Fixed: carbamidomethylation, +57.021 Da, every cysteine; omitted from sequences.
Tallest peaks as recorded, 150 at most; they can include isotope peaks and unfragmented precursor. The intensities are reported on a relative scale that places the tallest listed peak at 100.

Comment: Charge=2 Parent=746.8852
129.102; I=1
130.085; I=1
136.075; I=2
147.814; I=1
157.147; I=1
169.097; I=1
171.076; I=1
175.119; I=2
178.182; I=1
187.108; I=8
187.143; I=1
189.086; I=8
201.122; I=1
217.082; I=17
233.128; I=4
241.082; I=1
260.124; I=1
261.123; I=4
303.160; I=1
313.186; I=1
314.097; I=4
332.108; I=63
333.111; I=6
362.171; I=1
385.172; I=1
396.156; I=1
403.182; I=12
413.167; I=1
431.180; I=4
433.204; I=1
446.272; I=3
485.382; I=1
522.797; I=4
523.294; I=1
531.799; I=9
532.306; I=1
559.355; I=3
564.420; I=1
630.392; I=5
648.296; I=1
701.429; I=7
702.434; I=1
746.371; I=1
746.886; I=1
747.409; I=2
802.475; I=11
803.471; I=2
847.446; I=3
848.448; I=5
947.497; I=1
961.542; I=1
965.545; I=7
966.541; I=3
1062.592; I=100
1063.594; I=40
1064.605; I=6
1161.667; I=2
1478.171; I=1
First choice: SEDVPYTAALTAVR (99%)
Mods: none
Elemental formula: C65H105N17O23
Monoisotopic mass: 1491.7569 Da
Matched intensity: 90%
Cleavages seen: 10 of 13
Measured neutral mass: 1491.756 Da
Stretches of unproven order: S1-E2, T11-V13
Peaks accounted for:
136.075 imm Y
175.119 y1+
189.086 a2+
217.082 b2+
233.128 int(PY-CO)
261.123 int(PY)
314.097 b3-H2O+
332.108 b3+
333.111 b3+ isotope
362.171 int(PYT)
403.182 a4+
413.167 b4-H2O+
431.180 b4+
433.204 int(PYTA)
446.272 y4+
522.797 y10-H2O++
531.799 y10++
559.355 y5+
630.392 y6+
701.429 y7+
702.434 y7+ isotope
746.886 precursor++
802.475 y8+
803.471 y8+ isotope
965.545 y9+
966.541 y9+ isotope
1062.592 y10+
1063.594 y10+ isotope
1064.605 y10+ 2nd isotope
1161.667 y11+

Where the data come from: In terms of species, the sample is from Homo sapiens. Proteolysis: trypsin. Fragmentation = HCD.